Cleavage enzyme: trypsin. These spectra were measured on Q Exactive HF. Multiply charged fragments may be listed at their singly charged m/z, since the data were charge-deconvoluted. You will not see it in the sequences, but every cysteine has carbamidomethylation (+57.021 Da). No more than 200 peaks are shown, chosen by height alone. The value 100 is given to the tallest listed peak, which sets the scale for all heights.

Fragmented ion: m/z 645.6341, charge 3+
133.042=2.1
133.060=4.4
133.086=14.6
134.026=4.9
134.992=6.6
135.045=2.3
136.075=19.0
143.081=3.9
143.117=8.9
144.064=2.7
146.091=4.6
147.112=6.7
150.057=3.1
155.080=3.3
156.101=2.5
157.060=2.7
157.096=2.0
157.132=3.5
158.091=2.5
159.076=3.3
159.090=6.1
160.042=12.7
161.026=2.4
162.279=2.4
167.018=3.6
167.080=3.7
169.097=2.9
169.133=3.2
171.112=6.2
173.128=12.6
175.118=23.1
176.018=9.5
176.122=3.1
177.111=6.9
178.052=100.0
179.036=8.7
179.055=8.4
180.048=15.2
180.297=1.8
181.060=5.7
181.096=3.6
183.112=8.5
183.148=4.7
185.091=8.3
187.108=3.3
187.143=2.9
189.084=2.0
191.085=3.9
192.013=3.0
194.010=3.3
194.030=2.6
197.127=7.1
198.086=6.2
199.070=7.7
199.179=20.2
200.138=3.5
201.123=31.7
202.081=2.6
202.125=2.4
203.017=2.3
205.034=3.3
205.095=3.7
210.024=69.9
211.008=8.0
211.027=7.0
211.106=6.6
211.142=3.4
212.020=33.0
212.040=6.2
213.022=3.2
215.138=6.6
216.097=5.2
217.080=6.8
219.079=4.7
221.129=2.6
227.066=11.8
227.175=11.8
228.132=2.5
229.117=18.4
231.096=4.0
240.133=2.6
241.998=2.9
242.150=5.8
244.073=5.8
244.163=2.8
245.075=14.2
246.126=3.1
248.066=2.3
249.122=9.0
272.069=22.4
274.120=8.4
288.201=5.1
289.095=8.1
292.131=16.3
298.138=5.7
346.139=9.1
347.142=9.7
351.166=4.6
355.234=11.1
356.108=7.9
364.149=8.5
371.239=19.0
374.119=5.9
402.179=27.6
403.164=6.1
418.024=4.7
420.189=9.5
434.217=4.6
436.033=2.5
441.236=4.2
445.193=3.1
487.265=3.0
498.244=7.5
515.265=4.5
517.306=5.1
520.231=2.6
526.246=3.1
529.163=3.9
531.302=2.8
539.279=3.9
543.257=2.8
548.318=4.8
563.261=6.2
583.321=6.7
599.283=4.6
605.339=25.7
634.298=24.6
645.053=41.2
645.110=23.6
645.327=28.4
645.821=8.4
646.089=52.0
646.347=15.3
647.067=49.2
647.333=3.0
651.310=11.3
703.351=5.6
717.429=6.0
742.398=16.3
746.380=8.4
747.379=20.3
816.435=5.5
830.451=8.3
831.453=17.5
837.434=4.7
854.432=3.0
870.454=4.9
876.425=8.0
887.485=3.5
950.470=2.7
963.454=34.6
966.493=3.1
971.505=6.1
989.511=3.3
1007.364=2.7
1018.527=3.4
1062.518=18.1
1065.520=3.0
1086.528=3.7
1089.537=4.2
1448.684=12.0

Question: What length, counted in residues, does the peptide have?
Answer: 16 amino acid residues.

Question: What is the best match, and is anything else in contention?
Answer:
#1 EDEIFSQDTQHGPYLR 99%

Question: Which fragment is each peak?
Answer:
immonium Y: 136.075
y1-NH3: 158.091
y1: 175.118
y1 isotope: 176.122
a2: 217.080
b2-H2O: 227.066
b2: 245.075
y2: 288.201
b3-H2O: 356.108
b3: 374.119
y4: 548.318
y10-NH3 2+: 599.283
y5: 605.339
y11 2+: 651.310
y6: 742.398
y7: 870.454
y8: 971.505
y9: 1086.528
y12: 1448.684

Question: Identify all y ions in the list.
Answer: y1, y2, y4, y5, y6, y7, y8, y9, y11 and y12.

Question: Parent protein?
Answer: Radial spoke head protein 6 homolog A (Rsph6a, Q8CDR2), residues 146 to 161.

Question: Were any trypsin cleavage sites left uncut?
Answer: Zero.